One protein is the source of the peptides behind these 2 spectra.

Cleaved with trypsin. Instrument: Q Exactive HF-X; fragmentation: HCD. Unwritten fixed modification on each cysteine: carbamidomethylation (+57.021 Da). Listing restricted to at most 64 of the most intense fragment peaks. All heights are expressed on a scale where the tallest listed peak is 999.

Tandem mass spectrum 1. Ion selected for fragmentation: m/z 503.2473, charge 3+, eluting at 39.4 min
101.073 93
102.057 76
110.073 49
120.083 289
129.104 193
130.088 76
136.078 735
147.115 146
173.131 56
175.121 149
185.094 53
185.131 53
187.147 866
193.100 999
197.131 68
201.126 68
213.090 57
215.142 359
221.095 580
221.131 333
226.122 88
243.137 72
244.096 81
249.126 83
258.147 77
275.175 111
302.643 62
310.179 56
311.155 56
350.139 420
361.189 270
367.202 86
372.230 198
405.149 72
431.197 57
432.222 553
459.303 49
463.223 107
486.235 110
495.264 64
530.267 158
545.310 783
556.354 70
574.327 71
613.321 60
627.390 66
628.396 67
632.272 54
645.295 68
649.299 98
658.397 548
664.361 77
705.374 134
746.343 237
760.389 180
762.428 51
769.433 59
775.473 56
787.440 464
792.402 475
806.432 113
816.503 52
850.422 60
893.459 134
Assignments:
136.078: Y immonium
432.222: b7^2
746.343: y6
129.104: y1-H2O
530.267: y4
147.115: y1
486.235: b4
649.299: b5
101.073: Q immonium
226.122: b2-H2O
367.202: y3
130.088: y1-NH3
645.295: y5
310.179: y2
632.272: b5-NH3
Peptide matches:
1. DKQNYLTDYGYK [very strong]

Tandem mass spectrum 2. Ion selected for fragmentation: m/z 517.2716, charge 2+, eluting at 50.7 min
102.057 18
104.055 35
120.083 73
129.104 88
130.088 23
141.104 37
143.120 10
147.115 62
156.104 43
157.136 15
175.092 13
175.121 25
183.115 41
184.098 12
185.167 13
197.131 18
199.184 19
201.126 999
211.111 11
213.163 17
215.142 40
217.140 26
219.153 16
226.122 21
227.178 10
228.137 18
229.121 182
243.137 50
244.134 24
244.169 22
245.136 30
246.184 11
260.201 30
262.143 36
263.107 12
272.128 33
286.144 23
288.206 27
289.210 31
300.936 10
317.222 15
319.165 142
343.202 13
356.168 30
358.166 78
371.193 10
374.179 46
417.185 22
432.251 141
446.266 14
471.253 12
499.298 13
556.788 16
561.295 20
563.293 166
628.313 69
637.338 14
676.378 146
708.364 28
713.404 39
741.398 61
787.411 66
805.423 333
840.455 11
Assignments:
201.126: a2
805.423: y7
229.121: b2
563.293: y5
676.378: y6
319.165: y3
432.251: y4
129.104: y1-H2O
358.166: b3
787.411: y7-H2O
147.115: y1
243.137: int. IE
374.179: int. EIM
215.142: int. IE-CO
262.143: y2
104.055: M immonium
356.168: int. EIM-H2O
245.136: int. IM
217.140: int. IM-CO
244.134: y2-H2O
130.088: y1-NH3
286.144: int. LGD
417.185: int. MLGD
102.057: E immonium
471.253: b4
211.111: b2-H2O
Peptide matches:
1. DIEIMLGDK [very strong]
Probably co-isolated: LRDDAGIVFDADKI (3+, m/z 516.61): y2 260.201, y4 446.266, y5 561.295, b6 628.313, y6 708.364, b7 741.398

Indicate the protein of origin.
GTPase Era (era, A0AAW8RC94, Carnobacterium divergens).

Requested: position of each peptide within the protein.
DIEIMLGDK (261-269), DKQNYLTDYGYK (284-295).

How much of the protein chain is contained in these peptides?
7% of the protein: 21 of 299 residues.